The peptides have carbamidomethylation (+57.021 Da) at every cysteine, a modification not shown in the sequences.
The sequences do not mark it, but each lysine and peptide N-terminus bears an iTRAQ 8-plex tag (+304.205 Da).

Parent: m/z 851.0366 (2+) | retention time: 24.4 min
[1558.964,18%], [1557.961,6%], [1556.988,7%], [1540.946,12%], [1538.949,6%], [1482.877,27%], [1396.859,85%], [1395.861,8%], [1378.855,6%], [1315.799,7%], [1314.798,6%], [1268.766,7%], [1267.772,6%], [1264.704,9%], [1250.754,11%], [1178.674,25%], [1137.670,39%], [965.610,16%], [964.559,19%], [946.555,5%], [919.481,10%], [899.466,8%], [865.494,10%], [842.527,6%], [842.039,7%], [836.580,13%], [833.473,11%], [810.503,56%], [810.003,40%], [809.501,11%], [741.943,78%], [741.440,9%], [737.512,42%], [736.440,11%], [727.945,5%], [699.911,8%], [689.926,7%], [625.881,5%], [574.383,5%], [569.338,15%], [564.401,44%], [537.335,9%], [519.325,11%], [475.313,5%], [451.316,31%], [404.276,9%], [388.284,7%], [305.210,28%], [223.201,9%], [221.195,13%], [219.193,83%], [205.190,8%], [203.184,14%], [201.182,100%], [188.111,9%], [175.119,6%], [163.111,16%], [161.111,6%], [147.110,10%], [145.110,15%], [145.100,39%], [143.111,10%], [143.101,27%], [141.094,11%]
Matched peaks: {"451.316": "y1", "564.401": "y2", "865.494": "y5", "964.559": "y6", "737.512": "b1", "836.580": "b2", "1137.670": "b5", "569.338": "b5²⁺", "1250.754": "b6", "625.881": "b6²⁺", "946.555": "y6-H2O", "842.527": "precursor-NH3²⁺", "305.210": "whole tag"}
Peptide call: KVEGDLK - highly likely, 95%
Modifications: only the fixed ones
Molecular formula: C55[13C]21H133N18[15N]3O21
Mass error: -0.8 ppm
Bonds covered: 4 of 6
Protein match: Myosin heavy chain type 2 (MYH2, K4Q2S1)
Protein's organism: Penaeus vannamei
Measured neutral mass: 1700.059 Da
Residues whose order the peaks leave open: E3-D5

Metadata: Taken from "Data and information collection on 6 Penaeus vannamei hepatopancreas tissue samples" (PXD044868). The sample comes from Penaeus vannamei. The sample: material: hepatopancreas; treatment: white spot syndrome virus infection; time: 12 h post infection. Enzymatic digestion was performed using trypsin. The instrument used was Q Exactive HF.